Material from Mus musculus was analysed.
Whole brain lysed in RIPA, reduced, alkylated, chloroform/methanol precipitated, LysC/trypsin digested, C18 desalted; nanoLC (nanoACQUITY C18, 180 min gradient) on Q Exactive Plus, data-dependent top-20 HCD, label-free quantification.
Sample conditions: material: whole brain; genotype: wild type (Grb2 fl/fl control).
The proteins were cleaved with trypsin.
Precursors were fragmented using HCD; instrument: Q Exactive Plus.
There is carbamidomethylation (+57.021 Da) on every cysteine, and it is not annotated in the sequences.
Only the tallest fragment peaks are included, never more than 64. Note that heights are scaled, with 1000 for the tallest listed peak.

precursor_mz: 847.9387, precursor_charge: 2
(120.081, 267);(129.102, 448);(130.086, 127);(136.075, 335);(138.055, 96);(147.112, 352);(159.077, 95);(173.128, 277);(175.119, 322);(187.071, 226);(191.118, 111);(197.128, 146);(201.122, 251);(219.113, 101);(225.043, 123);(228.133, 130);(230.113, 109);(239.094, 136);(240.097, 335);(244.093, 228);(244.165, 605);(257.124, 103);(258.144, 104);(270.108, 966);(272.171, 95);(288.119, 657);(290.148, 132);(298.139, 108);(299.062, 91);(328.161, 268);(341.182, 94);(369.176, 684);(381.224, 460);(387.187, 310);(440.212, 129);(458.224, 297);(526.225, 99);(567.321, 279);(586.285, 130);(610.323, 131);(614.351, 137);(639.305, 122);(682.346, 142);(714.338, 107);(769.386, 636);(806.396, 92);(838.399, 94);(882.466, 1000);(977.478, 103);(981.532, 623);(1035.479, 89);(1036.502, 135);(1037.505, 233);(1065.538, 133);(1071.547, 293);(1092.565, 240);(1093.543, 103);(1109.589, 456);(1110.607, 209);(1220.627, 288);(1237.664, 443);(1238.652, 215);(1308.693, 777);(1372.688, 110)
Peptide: DATVAQQVLSDSVHPK 0.99
Calculated monoisotopic mass: 1693.8635 Da
Explained intensity: 70%
Backbone bonds with an ion: 13 of 15
Protein: ELMO domain-containing protein 1 (Elmod1, Q3V1U8)
Species: Mus musculus
Observed mass: 1693.863 Da
Order not fixed by the main ion series: D1-A2, S12-V13
Ion assignments: 147.112 [y1] | 244.165 [y2] | 381.224 [y3] | 567.321 [y5] | 682.346 [y6] | 769.386 [y7] | 882.466 [y8] | 981.532 [y9] | 1109.589 [y10] | 1237.664 [y11] | 1308.693 [y12] | 187.071 [b2] | 288.119 [b3] | 387.187 [b4] | 458.224 [b5] | 586.285 [b6] | 714.338 [b7] | 129.102 [y1-H2O] | 130.086 [y1-NH3] | 1092.565 [y10-NH3] | 1220.627 [y11-NH3] | 610.323 [y11-H2O++] | 270.108 [b3-H2O] | 369.176 [b4-H2O] | 440.212 [b5-H2O] | 159.077 [a2] | 173.128 [int. TV-CO] | 201.122 [int. TV] | 228.133 [int. QV] | 257.124 [int. QQ] | 328.161 [int. AQQ]